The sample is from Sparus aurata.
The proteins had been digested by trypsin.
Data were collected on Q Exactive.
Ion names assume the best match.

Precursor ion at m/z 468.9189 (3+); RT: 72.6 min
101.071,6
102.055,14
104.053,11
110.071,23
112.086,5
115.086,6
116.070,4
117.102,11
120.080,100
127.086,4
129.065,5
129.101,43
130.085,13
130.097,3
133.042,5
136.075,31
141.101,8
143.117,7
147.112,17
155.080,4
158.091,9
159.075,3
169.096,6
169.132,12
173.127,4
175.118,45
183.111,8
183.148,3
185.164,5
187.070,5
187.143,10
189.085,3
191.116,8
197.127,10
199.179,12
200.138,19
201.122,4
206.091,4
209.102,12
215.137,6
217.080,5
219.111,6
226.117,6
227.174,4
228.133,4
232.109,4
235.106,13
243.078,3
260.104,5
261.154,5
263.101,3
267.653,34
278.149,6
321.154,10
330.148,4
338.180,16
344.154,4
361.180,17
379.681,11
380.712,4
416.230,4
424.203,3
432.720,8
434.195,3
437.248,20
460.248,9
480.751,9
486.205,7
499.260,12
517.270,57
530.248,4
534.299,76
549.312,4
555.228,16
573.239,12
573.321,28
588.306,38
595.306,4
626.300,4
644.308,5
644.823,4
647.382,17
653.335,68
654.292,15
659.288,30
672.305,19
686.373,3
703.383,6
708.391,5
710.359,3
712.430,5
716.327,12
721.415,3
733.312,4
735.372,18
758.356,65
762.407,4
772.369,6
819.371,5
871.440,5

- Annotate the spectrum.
  immonium R-NH3 (112.086) | immonium C(cam) (133.042) | immonium Y (136.075) | y(1)-NH3 (158.091) | y(1) (175.118) | a(2) (232.109) | b(2) (260.104) | y(4)++ (267.653) | y(2)-NH3 (321.154) | y(2) (338.180) | b(6)++ (379.681) | y(3) (437.248) | int NRLD (499.260) | y(4)-NH3 (517.270) | b(4) (530.248) | y(4) (534.299) | y(9)++ (573.321) | b(5)-NH3 (626.300) | y(10)-NH3++ (644.823) | y(5) (647.382) | y(10)++ (653.335) | b(6) (758.356) | y(6) (762.407) | b(7) (871.440)

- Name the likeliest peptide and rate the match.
  VC[+57.0215]NRLDIPVYR (99%)

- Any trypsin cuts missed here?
  Yes, 1; the enzyme did not cut after R4.

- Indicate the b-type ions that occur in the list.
  b2, b4, b6 and b7.

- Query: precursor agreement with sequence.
  The mass error is +0.4 ppm, as the calculated m/z is 468.9187.

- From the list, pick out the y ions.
  y1, y2, y3, y4, y5, y6, y9 and y10.